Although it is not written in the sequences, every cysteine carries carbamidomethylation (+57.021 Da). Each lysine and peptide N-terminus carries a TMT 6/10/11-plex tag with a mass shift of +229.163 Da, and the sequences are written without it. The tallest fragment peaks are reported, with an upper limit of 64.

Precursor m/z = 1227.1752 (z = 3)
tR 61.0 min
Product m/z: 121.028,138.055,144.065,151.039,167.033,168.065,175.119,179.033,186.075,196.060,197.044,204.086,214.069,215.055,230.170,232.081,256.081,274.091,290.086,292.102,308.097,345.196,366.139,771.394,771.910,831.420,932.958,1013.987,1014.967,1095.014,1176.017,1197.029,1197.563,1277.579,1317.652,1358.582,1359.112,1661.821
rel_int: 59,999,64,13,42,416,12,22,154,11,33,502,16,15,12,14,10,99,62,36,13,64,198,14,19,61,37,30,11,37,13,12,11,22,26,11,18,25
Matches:
#1 DPTPVAN[Glycan:HexNAc4Hex5NeuAc1NeuGc1]CTVR - 90%
Theoretical neutral mass: 3678.5173 Da; Backbone bonds with an ion: 2 of 10; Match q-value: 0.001; Protein: Alpha-2-HS-glycoprotein (AHSG, A0ABI7YYG7); Location: 93-103; Species: Felis catus
Interpreted peaks: y1 (175.119), b1 (345.196), HexNAc fragment (138.055), HexNAc fragment (144.065), HexNAc-2H2O (168.065), HexNAc-H2O (186.075), HexNAc (204.086), NeuAc-H2O (274.091), NeuGc-H2O (290.086), NeuAc (292.102), NeuGc (308.097), HexHexNAc (366.139), Y1²⁺ (831.420), Y2²⁺ (932.958), Y3²⁺ (1013.987), Y4²⁺ (1095.014), Y1 (1661.821), intact tag (230.170)

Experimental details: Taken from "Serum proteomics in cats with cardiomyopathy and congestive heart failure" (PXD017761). Source organism: Felis catus. The study looks for serum protein biomarkers of feline primary cardiomyopathy with congestive heart failure. Serum from cats with cardiomyopathy and congestive heart failure, cats with asymptomatic cardiomyopathy and healthy cats was compared by TMT-based quantitative proteomics. Each run is a TMT sixplex pool of five samples plus a pooled internal standard. The sample: material: serum. Enzyme used for proteolysis: trypsin. Data acquired on Q Exactive.